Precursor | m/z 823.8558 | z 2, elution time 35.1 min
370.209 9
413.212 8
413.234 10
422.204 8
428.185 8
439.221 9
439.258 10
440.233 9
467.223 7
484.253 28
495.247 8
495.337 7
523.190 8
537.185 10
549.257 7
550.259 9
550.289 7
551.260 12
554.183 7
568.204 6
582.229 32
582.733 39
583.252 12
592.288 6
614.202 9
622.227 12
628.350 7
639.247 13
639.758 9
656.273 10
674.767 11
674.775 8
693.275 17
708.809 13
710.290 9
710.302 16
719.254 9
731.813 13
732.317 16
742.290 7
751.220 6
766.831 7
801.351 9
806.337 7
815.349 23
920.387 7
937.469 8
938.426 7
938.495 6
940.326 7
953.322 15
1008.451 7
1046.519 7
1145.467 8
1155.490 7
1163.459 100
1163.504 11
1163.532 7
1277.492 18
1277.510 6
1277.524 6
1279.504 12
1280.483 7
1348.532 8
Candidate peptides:
#1 NALANPLY[+79.9663]C[+57.0215]PDYR (0.99)
Mods: phosphorylation on Y8 and carbamidomethylation on C9 | Explained intensity: 46% | Cleavages seen: 7 of 12 | Protein: Cytochrome b-c1 complex subunit 2, mitochondrial (UQCRC2, P22695) | Location: 184-196 | Protein's organism: Homo sapiens | Precursor neutral mass: 1645.697 Da
Peak assignments: {"y(4)": 550.259, "y(5)": 710.290, "y(6)": 953.322, "y(8)": 1163.459, "y(8)(2+)": 582.229, "y(9)": 1277.510, "y(9)(2+)": 639.247, "y(10)": 1348.532, "y(10)(2+)": 674.775, "y(12)(2+)": 766.831, "b(4)": 370.209, "b(5)": 484.253, "y(5)-NH3": 693.275, "y(8)-H2O": 1145.467, "b(5)-NH3": 467.223, "b(8)-NH3": 920.387, "p-NH3(2+)": 815.349, "int PLY[+79.9663]C[+57.0215]": 614.202, "y(8)(2+)+i": 582.733}

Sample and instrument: Source species: Homo sapiens. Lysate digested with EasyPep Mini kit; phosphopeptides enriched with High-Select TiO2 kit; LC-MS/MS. Sample conditions: strain: HEK293T; material: cell lysate; extract: TiO2 phosphopeptide enrichment. Enzymatic digestion was performed using trypsin.